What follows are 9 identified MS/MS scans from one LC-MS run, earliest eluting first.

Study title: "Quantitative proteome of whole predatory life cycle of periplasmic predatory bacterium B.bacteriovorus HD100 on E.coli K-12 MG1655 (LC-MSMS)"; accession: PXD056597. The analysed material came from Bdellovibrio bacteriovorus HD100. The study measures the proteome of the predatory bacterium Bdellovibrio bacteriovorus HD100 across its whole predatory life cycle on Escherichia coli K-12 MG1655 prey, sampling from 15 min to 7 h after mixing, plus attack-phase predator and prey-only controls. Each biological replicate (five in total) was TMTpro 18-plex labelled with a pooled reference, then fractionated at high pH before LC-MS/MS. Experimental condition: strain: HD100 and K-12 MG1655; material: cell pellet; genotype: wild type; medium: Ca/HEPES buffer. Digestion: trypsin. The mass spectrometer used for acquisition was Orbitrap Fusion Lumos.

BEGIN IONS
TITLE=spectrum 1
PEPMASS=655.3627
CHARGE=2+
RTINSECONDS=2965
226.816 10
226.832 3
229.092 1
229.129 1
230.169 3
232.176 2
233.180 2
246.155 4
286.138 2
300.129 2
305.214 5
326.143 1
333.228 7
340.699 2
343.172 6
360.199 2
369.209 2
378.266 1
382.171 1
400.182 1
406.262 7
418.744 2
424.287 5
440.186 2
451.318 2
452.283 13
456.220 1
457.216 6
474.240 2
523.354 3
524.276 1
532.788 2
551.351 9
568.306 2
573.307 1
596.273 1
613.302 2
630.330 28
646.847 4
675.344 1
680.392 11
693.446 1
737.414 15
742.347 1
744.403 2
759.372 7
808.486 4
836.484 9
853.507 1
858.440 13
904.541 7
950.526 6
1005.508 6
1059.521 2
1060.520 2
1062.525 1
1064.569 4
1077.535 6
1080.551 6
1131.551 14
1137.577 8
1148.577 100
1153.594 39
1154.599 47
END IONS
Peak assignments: 229.129: y2-NH3, 246.155: y2, 286.138: internal-VEG, 300.129: internal-NNA, 305.214: whole tag, 343.172: y3-NH3, 360.199: y3, 400.182: internal-EGVN, 424.287: a1, 452.283: b1, 457.216: y4-NH3, 474.240: y4, 523.354: a2, 551.351: b2, 573.307: y5, 613.302: y6-NH3, 630.330: y6, 646.847: parent-NH3++, 680.392: b3, 737.414: b4, 742.347: y7-NH3, 759.372: y7, 808.486: a5, 836.484: b5, 858.440: y8, 950.526: b6, 1064.569: b7
Peptide call: (+304.21)-FVEGVNNAR (near certain)
Modified residues: a TMTpro tag on the N-terminus
Cleavages seen: 7 of 8
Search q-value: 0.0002

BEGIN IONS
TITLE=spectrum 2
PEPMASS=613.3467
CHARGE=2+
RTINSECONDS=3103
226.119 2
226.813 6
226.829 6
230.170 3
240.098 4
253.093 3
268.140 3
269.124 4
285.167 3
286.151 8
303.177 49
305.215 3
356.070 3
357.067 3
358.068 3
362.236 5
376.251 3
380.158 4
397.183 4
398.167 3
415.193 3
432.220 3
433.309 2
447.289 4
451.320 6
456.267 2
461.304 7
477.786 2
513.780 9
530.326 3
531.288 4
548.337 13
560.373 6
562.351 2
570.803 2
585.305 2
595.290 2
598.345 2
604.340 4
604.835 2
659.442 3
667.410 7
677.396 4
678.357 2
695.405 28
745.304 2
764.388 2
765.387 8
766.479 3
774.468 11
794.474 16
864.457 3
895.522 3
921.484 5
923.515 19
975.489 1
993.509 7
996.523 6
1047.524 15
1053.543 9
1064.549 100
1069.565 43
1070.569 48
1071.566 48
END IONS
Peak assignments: 285.167: y2-H2O, 286.151: y2-NH3, 303.177: y2, 305.215: whole tag, 362.236: b1, 415.193: y3-NH3, 432.220: y3, 433.309: a2, 461.304: b2, 530.326: b3-H2O, 531.288: y4, 548.337: b3, 604.340: parent-H2O++, 604.835: parent-NH3++, 667.410: a4, 677.396: b4-H2O, 678.357: y5, 695.405: b4, 765.387: y6, 766.479: a5, 794.474: b5, 864.457: y7, 895.522: a6, 923.515: b6
Peptide call: (+304.21)-GVSFVEQR (near certain)
Modified residues: a TMTpro tag on the N-terminus
Cleavages seen: 6 of 7
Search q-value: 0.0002

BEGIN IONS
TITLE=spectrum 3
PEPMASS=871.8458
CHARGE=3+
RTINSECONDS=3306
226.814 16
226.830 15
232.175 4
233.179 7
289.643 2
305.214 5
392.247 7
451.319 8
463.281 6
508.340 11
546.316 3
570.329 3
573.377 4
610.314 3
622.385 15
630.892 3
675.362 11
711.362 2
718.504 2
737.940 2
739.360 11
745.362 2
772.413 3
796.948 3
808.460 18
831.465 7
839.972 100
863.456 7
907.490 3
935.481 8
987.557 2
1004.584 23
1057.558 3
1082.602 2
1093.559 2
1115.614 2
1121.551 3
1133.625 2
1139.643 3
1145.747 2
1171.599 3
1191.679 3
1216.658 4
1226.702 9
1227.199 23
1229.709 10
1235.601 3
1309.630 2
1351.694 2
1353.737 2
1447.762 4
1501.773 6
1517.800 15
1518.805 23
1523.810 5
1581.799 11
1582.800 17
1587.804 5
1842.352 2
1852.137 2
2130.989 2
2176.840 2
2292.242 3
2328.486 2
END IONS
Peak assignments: 305.214: whole tag, 451.319: y1, 570.329: b5++, 573.377: y4++, 622.385: y5-NH3++, 630.892: y5++, 737.940: y7++, 1139.643: b5, 1145.747: y4, 1353.737: b7
Peptide call: (+304.21)-ESK(+304.21)ADVDDYVK(+304.21)K(+304.21) (very likely)
Modified residues: a TMTpro tag on the N-terminus, a TMTpro tag on K3, a TMTpro tag on K11 and a TMTpro tag on K12
Cleavages seen: 4 of 11
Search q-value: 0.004
Probably co-isolated: (+304.21)-SAM(+15.99)EPVWNGK(+304.21) (2+, m/z 871.97): 463.281: b2, 508.340: y2, 610.314: b3, 739.360: b4, 808.460: y4, 935.481: b6, 1004.584: y6, 1121.551: b7, 1133.625: y7, 1235.601: b8, 1351.694: y9

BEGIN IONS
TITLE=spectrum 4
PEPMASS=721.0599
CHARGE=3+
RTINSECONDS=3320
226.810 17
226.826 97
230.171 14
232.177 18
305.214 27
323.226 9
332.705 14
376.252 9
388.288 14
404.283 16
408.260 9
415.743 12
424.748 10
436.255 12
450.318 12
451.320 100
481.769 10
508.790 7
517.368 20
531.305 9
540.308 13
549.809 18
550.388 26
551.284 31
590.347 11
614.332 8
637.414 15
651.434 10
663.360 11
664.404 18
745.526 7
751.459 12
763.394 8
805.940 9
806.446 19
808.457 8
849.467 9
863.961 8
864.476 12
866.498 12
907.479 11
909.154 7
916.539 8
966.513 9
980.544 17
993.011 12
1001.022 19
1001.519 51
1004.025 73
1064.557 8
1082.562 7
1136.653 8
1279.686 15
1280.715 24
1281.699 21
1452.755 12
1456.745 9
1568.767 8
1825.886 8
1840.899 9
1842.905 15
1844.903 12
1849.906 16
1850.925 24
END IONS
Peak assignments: 305.214: whole tag, 404.283: b1, 451.320: y1, 517.368: b2, 550.388: y2, 637.414: y3, 664.404: b3, 751.459: y4, 866.498: b5, 916.539: b6-CH4SO, 980.544: b6, 1064.557: y7-H2O, 1082.562: y7
Peptide call: (+304.21)-VIM(+15.99)TTNVSDENSVK(+304.21) (near certain)
Modified residues: a TMTpro tag on the N-terminus, oxidation on M3 and a TMTpro tag on K14
Cleavages seen: 10 of 13
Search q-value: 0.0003

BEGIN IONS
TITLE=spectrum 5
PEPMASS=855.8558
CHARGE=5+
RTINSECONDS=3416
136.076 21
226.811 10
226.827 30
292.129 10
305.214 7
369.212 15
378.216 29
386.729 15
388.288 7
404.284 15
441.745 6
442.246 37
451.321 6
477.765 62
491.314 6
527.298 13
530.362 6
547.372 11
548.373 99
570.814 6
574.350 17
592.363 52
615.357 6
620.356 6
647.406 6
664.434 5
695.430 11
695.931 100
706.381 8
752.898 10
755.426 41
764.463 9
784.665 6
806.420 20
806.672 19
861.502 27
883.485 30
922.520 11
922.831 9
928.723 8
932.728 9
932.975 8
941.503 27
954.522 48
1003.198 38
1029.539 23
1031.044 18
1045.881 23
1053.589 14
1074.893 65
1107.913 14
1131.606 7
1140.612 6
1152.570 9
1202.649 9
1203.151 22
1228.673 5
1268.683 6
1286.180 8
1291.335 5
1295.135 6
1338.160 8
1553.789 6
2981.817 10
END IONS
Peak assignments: 136.076: immonium Y, 292.129: internal-YQ, 305.214: whole tag, 404.284: b1, 451.321: y1, 491.314: b2, 530.362: y2-H2O, 548.373: y2, 574.350: b3-H2O, 592.363: b3, 615.357: y11+++, 647.406: y6++, 695.931: y7++, 755.426: b4, 861.502: y5, 883.485: b5, 922.520: y11++, 941.503: y20+++, 954.522: b6, 1003.198: y22+++, 1045.881: y24+++, 1053.589: b7, 1074.893: y25+++, 1107.913: y26+++, 1131.606: y27+++, 1140.612: b8, 1152.570: b20++, 1228.673: y16++, 1268.683: b10, 1291.335: y31+++
Peptide call: (+304.21)-VSTYQAVSGAGQGGHDELIEQTTNHPK(+304.21)PTDPK(+304.21) (near certain)
Modified residues: a TMTpro tag on the N-terminus, a TMTpro tag on K27 and a TMTpro tag on K32
Cleavages seen: 18 of 31
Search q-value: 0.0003

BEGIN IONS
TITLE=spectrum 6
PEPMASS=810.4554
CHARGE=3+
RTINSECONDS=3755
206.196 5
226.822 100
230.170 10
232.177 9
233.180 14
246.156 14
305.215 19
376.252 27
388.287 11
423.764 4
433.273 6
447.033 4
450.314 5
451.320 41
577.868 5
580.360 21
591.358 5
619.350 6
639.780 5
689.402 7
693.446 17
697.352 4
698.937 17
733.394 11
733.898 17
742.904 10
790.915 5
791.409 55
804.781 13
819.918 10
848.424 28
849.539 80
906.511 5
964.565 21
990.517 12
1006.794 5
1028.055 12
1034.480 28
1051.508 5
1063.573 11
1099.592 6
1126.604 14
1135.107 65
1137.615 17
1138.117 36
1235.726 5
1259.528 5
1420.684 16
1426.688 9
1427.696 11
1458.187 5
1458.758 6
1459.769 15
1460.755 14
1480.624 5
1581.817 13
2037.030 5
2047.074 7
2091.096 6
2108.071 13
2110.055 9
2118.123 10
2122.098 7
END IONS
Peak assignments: 305.215: whole tag, 376.252: b1, 433.273: b2, 451.320: y1, 580.360: y2, 591.358: a3, 619.350: b3, 693.446: y3, 733.394: b4, 733.898: b8++, 790.915: b9++, 804.781: parent-NH3+++, 848.424: b5, 849.539: y5, 1034.480: b7
Peptide call: (+304.21)-AGWNDADK(+304.21)NGVLEK(+304.21) (near certain)
Modified residues: a TMTpro tag on the N-terminus, a TMTpro tag on K8 and a TMTpro tag on K14
Cleavages seen: 11 of 13
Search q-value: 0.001

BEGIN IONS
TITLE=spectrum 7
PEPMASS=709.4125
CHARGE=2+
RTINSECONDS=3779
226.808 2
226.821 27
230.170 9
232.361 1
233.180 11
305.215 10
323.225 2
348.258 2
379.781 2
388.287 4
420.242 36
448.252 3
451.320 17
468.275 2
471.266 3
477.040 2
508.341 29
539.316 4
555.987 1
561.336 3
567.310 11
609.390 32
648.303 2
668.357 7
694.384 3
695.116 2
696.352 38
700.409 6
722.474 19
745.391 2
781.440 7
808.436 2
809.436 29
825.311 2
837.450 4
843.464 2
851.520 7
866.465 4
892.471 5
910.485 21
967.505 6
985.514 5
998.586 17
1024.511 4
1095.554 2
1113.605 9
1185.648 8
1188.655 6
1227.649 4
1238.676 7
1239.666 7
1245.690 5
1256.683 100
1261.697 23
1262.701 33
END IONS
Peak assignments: 305.215: whole tag, 420.242: b1, 451.320: y1, 508.341: y2, 539.316: a2, 567.310: b2, 609.390: y3, 668.357: a3, 696.352: b3, 700.409: parent-H2O++, 722.474: y4, 781.440: a4, 809.436: b4, 851.520: y5, 892.471: b5-H2O, 910.485: b5, 967.505: b6, 998.586: y6
Peptide call: (+304.21)-DFELTGK(+304.21) (near certain)
Modified residues: a TMTpro tag on the N-terminus and a TMTpro tag on K7
Cleavages seen: 6 of 6
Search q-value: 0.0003

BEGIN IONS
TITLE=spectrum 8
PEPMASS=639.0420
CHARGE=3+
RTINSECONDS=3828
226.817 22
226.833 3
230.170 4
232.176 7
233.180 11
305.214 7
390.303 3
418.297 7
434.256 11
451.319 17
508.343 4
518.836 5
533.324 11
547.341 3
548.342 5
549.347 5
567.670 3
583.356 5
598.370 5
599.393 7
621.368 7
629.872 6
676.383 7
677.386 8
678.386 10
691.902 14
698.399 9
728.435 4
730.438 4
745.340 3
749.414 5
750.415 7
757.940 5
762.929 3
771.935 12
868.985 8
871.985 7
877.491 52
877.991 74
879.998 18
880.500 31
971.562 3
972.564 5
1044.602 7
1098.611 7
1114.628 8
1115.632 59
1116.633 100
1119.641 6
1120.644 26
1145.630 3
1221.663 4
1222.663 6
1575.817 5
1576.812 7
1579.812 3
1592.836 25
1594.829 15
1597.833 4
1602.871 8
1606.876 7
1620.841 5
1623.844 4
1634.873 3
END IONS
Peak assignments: 305.214: whole tag, 390.303: a1, 418.297: b1, 518.836: b4++, 533.324: b2, 583.356: b5++, 621.368: y5, 691.902: y9++, 698.399: b7++, 749.414: y10++, 750.415: y6, 762.929: b8-H2O++, 771.935: b8++
Peptide call: (+304.21)-LDAK(+304.21)EETFVVR (very likely)
Modified residues: a TMTpro tag on the N-terminus and a TMTpro tag on K4
Cleavages seen: 7 of 10
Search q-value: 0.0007

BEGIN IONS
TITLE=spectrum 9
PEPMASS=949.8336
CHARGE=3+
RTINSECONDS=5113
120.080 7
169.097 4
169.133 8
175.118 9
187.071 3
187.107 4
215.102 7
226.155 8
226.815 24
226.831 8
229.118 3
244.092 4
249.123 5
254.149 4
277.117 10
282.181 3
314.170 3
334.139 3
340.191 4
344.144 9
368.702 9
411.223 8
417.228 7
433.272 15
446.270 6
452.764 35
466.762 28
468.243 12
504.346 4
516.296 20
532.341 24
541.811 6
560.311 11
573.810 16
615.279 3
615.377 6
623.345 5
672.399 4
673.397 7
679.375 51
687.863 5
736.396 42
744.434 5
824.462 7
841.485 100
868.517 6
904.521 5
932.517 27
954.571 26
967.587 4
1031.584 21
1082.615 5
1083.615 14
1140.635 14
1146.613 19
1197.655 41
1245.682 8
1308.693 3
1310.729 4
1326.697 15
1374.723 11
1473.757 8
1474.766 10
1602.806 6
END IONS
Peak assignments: 120.080: immonium F, 169.097: internal-PA, 175.118: y1, 187.071: internal-EG, 187.107: internal-VD-CO, 215.102: internal-VD, 229.118: internal-VE, 244.092: internal-EGG, 249.123: internal-EF-CO, 254.149: internal-GPV, 277.117: internal-EF, 282.181: internal-LPA, 314.170: internal-VVD, 334.139: internal-FEG, 344.144: internal-DVE, 411.223: internal-PVVD, 433.272: b1, 446.270: y4, 504.346: a2, 532.341: b2, 560.311: y5, 615.377: b3-CH4SO, 672.399: b4-CH4SO, 673.397: y6, 679.375: b3, 736.396: b4, 744.434: y7, 824.462: y8-NH3, 841.485: y8, 868.517: b6-CH4SO, 904.521: a6, 932.517: b6, 954.571: y9, 967.587: b7-CH4SO, 1031.584: b7, 1082.615: b8-CH4SO, 1083.615: y10, 1140.635: y11, 1146.613: b8, 1197.655: y12, 1245.682: b9, 1308.693: y13-H2O, 1310.729: b10-CH4SO, 1326.697: y13, 1374.723: b10, 1473.757: y14, 1474.766: y14 isotope, 1602.806: y15
Peptide call: (+304.21)-QVM(+15.99)GPVVDVEFEGGELPAINSALR (near certain)
Modified residues: a TMTpro tag on the N-terminus and oxidation on M3
Cleavages seen: 20 of 23
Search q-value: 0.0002